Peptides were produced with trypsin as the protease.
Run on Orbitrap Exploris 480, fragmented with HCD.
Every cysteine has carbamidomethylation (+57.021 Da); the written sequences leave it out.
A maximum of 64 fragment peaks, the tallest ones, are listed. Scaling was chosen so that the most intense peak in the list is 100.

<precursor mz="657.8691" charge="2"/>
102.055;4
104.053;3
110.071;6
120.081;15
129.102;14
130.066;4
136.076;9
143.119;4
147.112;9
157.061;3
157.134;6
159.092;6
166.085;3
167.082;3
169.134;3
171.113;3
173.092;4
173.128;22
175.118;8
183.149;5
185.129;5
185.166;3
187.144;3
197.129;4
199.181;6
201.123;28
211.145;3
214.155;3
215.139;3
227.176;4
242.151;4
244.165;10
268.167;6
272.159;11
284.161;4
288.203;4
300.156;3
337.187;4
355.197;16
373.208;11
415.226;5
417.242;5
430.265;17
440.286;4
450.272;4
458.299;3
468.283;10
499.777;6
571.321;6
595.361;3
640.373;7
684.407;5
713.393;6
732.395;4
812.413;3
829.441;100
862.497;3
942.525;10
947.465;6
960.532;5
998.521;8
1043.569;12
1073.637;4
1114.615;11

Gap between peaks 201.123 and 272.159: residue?
The observed gap, 71.036, agrees with the residue mass of alanine (A), 71.037.

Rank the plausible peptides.
SLATLPSLDELR - 99%

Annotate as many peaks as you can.
102.055 = imm E; 157.134 = internal LA-CO; 173.092 = internal AT; 173.128 = a(2); 175.118 = y(1); 183.149 = internal LP-CO; 185.129 = internal LA; 187.144 = internal TL-CO; 197.129 = internal TL-H2O; 201.123 = b(2); 211.145 = internal LP; 215.139 = internal TL; 244.165 = a(3); 272.159 = b(3); 288.203 = y(2); 355.197 = b(4)-H2O; 373.208 = b(4); 415.226 = y(7) 2+; 417.242 = y(3); 468.283 = b(5)-H2O; 732.395 = y(6); 812.413 = y(7)-NH3; 829.441 = y(7); 942.525 = y(8); 1043.569 = y(9); 1114.615 = y(10)

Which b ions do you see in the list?
b2, b3 and b4.

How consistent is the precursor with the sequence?
Expected m/z 657.8668; deviation +3.5 ppm.

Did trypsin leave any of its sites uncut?
No missed sites.